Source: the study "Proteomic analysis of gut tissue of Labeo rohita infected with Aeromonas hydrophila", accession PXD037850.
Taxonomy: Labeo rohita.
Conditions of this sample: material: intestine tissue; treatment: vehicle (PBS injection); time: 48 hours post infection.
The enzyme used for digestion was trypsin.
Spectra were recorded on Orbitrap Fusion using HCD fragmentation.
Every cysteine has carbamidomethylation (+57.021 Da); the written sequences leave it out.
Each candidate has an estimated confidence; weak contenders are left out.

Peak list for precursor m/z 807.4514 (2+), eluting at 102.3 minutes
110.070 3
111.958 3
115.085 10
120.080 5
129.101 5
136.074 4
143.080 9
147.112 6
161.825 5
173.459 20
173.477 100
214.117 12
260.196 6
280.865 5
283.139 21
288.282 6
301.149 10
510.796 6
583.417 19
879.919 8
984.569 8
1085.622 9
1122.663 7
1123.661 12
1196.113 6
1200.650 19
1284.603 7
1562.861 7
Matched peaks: 147.112 is y1 | 260.196 is y2 | 583.417 is y5 | 984.569 is y8 | 1085.622 is y9 | 1200.650 is y10 | 143.080 is b1 | 214.117 is b2 | 301.149 is b3 | 129.101 is y1-H2O | 283.139 is b3-H2O | 115.085 is a1
Top candidate: [Carbamyl]-VASLDTSQWPLLLK - 0.85
Chemical formula: C74H120N18O22
Error: +3.6 ppm
Bond coverage: 9 of 13
Precursor neutral mass: 1612.888 Da
Residues whose order the peaks leave open: S7-W9, P10-L12